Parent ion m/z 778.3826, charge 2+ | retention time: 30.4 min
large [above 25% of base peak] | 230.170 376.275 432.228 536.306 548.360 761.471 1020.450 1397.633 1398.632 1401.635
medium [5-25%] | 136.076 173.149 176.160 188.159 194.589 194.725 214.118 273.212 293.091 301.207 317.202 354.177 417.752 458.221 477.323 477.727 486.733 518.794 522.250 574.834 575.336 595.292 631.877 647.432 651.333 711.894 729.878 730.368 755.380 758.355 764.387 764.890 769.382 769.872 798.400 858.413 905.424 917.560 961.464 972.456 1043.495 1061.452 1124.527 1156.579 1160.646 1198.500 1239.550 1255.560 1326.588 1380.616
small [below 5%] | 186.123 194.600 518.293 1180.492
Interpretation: (tmt)-SDYYFDC(cam)K(tmt) (prob. 0.99)
Modified residues: a TMT 6/10/11-plex tag on the N-terminus, carbamidomethylation on C7 and a TMT 6/10/11-plex tag on K8 | Calculated mass: 1554.7430 Da | Precursor mass error: +4.9 ppm | Matched intensity: 46% | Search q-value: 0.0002 | Source protein: Orotate phosphoribosyltransferase (pyrE, A0A6P1ZJH1) | Organism: Oceanidesulfovibrio marinus | Neutral mass: 1554.751 Da | Order taken from the database: none
Assigned peaks: 136.076 imm Y, 230.170 whole tag, 317.202 b_1, 376.275 y_1, 432.228 b_2, 518.293 y_2-H2O, 536.306 y_2, 595.292 b_3, 651.333 y_3, 758.355 b_4, 769.872 precursor-NH3 2+, 798.400 y_4, 905.424 b_5, 961.464 y_5, 1020.450 b_6, 1124.527 y_6, 1239.550 y_7

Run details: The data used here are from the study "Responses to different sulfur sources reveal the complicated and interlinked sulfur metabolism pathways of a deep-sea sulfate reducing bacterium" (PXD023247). Sample: Oceanidesulfovibrio marinus. Sample details: run type: fraction series; strain: CS1; material: cells. For digestion, trypsin was used. Fragmentation: HCD; instrument: Q Exactive Plus.